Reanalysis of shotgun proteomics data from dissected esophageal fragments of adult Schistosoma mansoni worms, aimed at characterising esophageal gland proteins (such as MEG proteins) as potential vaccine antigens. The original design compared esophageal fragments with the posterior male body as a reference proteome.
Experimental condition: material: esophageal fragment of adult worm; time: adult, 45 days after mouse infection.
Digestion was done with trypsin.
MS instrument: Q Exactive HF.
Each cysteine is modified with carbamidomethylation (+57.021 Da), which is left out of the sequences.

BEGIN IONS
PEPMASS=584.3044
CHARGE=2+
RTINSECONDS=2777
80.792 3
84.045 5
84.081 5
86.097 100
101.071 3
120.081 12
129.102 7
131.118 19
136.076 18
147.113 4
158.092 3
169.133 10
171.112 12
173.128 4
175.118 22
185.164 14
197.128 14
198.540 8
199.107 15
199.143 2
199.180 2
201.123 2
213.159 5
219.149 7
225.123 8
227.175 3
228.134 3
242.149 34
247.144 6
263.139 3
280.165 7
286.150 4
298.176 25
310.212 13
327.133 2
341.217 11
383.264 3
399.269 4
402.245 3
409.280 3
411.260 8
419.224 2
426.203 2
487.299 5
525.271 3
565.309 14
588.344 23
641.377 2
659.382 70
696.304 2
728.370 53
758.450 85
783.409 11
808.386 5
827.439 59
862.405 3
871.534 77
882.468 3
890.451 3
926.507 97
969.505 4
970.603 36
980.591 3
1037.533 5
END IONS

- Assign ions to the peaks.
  {"86.097": "Imm-L/I", "728.370": "b(7)", "242.149": "b(3)", "175.118": "y(1)", "171.112": "b(2)", "341.217": "b(4)", "84.045": "Imm-Q-NH3", "286.150": "y(2)-NH3", "158.092": "y(1)-NH3", "101.071": "Imm-Q", "383.264": "internal VAVL"}

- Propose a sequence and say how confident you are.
  AVAVLCNHQR [95%]
Probable second peptide in the scan: TPVLVATAVAAR, charge 2, m/z 584.85; its peaks: b(2) 199.107, b(3) 298.176, b(4) 411.260, y(5) 487.299, y(6) 588.344, y(7) 659.382, y(8) 758.450, y(9) 871.534, y(10) 970.603